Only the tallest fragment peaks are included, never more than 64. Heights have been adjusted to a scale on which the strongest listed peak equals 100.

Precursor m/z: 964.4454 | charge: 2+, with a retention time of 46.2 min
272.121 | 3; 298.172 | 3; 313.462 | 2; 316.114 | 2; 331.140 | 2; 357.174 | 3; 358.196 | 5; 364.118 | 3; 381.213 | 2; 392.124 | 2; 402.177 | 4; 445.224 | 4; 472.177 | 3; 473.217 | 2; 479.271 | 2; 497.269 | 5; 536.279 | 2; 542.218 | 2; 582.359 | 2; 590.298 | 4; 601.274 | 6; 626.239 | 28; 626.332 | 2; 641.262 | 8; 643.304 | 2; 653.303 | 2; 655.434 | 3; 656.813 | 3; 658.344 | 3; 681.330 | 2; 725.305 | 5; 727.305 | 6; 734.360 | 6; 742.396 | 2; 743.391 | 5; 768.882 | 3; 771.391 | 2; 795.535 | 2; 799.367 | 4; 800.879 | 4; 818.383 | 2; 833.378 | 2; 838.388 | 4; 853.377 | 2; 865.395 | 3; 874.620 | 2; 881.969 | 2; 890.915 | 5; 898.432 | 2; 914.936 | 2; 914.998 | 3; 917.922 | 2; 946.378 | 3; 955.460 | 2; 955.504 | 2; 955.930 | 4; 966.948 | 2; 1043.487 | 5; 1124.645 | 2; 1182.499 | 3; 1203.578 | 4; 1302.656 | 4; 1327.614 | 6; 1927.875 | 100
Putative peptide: QAMAAQGLDGFLVPHEDE, secure
Modifications: none
Molecular formula: C83H126N22O29S
Monoisotopic mass: 1926.8782 Da
Precursor mass error: -1.0 ppm
Cleavages seen: 10 of 17
Termini: one end was not made by the enzyme
Residues the ladder does not order: Q1-M3, G7-L8, D9-F11, P14-H15, E16-D17
Assigned peaks:
1927.875: prec
626.239: y5
641.262: b7-17
1327.614: y12
601.274: b6
725.305: y6
890.915: b17^2
799.367: y15^2
1203.578: b12
402.177: b4
1302.656: b13
445.224: a5
955.930: prec-17^2
838.388: y7
768.882: b15^2
473.217: b5
331.140: b3
392.124: y3
771.391: b8

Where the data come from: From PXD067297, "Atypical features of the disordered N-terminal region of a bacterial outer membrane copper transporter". Sample source (organism): Caulobacter vibrioides NA1000. Conditions of this sample: strain: NA1000; medium: PYE. The protein sample was treated with trypsin for digestion. The peptides were measured on timsTOF Pro.